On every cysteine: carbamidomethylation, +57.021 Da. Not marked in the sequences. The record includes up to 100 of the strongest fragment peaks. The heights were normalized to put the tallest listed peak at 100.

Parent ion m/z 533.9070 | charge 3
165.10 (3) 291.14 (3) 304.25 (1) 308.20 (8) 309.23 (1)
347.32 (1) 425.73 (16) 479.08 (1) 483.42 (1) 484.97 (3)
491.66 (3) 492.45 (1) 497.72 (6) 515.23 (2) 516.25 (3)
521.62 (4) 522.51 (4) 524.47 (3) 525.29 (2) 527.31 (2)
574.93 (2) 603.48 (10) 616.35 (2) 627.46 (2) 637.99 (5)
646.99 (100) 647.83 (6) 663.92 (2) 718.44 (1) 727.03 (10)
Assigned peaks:
603.48,y14 2+
646.99,y15 2+ +S
727.03,y16 2+ +C
308.20,b2 +FC
522.51,y12-H2O 2+
637.99,y15-H2O 2+
425.73,y15-H2O 3+
First choice: FCSGSSAGAGGAKDAEK
Est. probability: 90%
PTMs: only the fixed ones
Monoisotopic mass: 1598.6995 Da
Precursor error: -0.2 ppm
Intensity explained: 74%

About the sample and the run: This sample is of Magallana gigas origin. Sample details: material: gill mitochondria; extract: phosphoprotein-enriched mitochondrial proteins. For digestion, trypsin was used. Fragments were measured at unit resolution, so match them within 0.5 m/z.